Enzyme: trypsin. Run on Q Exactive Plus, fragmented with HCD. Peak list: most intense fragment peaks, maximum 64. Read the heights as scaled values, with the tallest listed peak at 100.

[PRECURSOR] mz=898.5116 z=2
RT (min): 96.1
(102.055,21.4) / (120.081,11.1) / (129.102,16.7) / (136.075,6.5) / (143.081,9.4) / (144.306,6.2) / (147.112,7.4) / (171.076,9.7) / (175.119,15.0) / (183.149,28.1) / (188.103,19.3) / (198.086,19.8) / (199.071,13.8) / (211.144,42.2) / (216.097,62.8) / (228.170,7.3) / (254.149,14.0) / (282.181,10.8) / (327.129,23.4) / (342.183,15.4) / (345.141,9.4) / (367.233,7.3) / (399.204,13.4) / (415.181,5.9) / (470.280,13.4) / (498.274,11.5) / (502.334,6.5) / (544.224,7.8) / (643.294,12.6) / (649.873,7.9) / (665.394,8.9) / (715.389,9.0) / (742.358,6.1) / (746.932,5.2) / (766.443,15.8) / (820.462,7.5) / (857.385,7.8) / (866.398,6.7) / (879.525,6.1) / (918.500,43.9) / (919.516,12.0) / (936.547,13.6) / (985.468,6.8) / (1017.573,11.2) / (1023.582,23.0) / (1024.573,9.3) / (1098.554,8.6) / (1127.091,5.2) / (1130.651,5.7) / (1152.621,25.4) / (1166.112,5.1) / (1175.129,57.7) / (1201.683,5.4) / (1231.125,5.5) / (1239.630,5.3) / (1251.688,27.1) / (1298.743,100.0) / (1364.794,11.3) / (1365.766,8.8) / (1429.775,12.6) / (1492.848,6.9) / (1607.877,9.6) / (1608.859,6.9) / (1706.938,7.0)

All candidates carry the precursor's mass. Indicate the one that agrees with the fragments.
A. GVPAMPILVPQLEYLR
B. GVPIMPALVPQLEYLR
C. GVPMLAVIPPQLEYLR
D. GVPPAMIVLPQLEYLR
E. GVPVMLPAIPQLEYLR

GVPIMPALVPQLEYLR, choice B.

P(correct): 0.99
Explained peaks: E immonium 102.055, a2+ 129.102, Y immonium 136.075, y1+ 175.119, b3+ 254.149, int PAL 282.181, int PIM 342.183, b4+ 367.233, a5+ 470.280, b5+ 498.274, y11++ 649.873, y12++ 715.389, y14++ 820.462, y7+ 918.500, y8+ 1017.573, y9+ 1130.651, y10+ 1201.683, y11+ 1298.743, y12+ 1429.775